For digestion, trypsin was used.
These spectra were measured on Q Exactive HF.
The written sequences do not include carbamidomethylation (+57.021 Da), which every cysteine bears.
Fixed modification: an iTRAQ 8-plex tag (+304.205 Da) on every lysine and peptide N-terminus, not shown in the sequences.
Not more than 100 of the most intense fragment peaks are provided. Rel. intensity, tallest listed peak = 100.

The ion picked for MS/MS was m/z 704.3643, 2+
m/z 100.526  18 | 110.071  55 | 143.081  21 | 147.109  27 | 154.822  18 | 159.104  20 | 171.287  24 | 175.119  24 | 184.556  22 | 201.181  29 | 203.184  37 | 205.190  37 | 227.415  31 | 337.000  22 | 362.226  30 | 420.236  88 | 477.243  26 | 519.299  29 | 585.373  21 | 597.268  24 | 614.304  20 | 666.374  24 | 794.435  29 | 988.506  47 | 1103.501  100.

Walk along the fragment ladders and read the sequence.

The precursor appears at m/z 704.3643 with charge 2+; its neutral mass is 1406.714 Da.

The y series goes from the C-terminus, and its starting value is water plus a proton (19.018):
y1 175.119: +156.101 = R
y 477.243: +302.124 = residues not identified by this step
y 614.304: +137.061 = H
y 988.506: +374.202 = residues not identified by this step
Last y ion to MH+: 419.22 = D with the terminal +304.21

b ladder, starting at 1.007 for a proton, read from the N-terminus:
b1 420.236: +419.229 = D with the terminal +304.21
b2 519.299: +99.063 = V
b3 666.374: +147.075 = F
b4 794.435: +128.061 = Q

Reading, N- to C-terminus: DVFQH{302.124}R (unresolved stretches are given as masses).

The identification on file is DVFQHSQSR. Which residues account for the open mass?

The gap of 302.124 is SQS, calculated 302.123.
Whole peptide: calculated 1406.721 Da, measured 1406.714.

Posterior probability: 99%
Identified fragments: 175.119 -> y1 +R, 477.243 -> y4 +SQS, 614.304 -> y5 +H, 988.506 -> y8 +VFQ, 420.236 -> b1 +D, 519.299 -> b2 +V, 666.374 -> b3 +F, 794.435 -> b4 +Q, 597.268 -> y5-NH3, 110.071 -> imm(H)